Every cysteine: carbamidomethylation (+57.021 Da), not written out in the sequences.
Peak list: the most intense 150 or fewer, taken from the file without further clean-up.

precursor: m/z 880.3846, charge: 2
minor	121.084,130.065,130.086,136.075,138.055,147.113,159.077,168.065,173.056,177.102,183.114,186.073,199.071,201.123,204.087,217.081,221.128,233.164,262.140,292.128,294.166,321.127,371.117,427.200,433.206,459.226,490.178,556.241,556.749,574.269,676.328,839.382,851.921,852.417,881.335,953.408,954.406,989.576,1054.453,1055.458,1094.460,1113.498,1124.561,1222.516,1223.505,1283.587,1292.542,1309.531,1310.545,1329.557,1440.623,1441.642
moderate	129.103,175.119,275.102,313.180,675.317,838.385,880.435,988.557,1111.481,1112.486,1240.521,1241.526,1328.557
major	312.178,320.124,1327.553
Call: N(deam)GFISEGTDYTFDHR
How sure: firm
Mods: deamidation on N1; Formula: C77H106N20O28; Calculated monoisotopic mass: 1758.7485 Da; Precursor error: +3.5 ppm; Share of listed intensity explained: 79%; Stretches of unproven order: N1-G2
Peak identities:
imm. Y: 136.075
int. GT: 159.077
b2+: 173.056
y1+: 175.119
int. IS-H2O: 183.114
int. SE-H2O: 199.071
int. IS: 201.123
int. SE: 217.081
a3+: 292.128
y2-H2O+: 294.166
y2+: 312.178
y2+ isotope: 313.180
b3+: 320.124
b3+ isotope: 321.127
y3+: 427.200
b4+: 433.206
y9++: 556.241
y4+: 574.269
y5+: 675.317
y6+: 838.385
y6+ isotope: 839.382
y7+: 953.408
y7+ isotope: 954.406
y8+: 1054.453
y8+ isotope: 1055.458
y9-NH3+: 1094.460
y9+: 1111.481
y9+ isotope: 1112.486
y9+ 2nd isotope: 1113.498
y10-H2O+: 1222.516
y10+: 1240.521
y10+ isotope: 1241.526
y11-H2O+: 1309.531
y11+: 1327.553
y11+ isotope: 1328.557
y11+ 2nd isotope: 1329.557
y12+: 1440.623

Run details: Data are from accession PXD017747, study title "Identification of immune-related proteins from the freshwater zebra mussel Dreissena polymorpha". The sample was obtained from Dreissena polymorpha. Proteins were proteolysed with trypsin. The instrument in this experiment was Q Exactive HF.